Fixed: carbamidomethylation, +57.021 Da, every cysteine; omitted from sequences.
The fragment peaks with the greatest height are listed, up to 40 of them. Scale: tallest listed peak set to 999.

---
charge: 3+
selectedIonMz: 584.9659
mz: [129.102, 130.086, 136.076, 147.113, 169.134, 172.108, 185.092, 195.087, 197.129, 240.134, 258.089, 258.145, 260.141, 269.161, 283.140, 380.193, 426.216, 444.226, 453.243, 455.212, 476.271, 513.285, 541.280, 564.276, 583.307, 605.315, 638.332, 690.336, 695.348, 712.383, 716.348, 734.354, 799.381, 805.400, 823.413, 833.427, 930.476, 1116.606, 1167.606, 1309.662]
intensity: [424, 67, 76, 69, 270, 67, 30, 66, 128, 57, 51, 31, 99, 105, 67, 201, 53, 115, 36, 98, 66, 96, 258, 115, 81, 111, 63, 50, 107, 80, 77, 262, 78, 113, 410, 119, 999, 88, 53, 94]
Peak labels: 476.271 y4, 605.315 y5, 734.354 y6, 833.427 y7, 930.476 y8, 1309.662 y12, 260.141 b2, 444.226 b4, 541.280 b5, 638.332 b6, 695.348 b7, 823.413 b8, 716.348 y6-H2O, 690.336 y13-NH3++, 426.216 b4-H2O, 805.400 b8-H2O, 513.285 a5, 169.134 PV-CO internal, 185.092 PS internal, 197.129 PV internal, 240.134 EK-H2O internal, 258.145 EK internal, 283.140 PGQ internal, 380.193 PPGQ internal, 455.212 PVEE internal, 564.276 PSPPGQ internal, 583.307 PVEEK internal
Proposed peptide: KMPSPPGQPVEEKSEL [99%]
Molecular formula: C76H125N19O26S
Theoretical neutral mass: 1751.8764 Da
Precursor error: -0.3 ppm
Bond coverage: 10 of 15
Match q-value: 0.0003
From protein: Uncharacterized protein (NEMVEDRAFT_v1g243056, A7S5T0)
Residues: 151-166
Order not fixed by the main ion series: K1-M2, P3-S4, K13-L16

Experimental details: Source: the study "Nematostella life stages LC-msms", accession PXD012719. Source organism: Nematostella vectensis. Proteins were proteolysed with trypsin. Note that the instrument was Q Exactive. Fragment m/z values are singly charged equivalents where a charge could be assigned, and as recorded otherwise.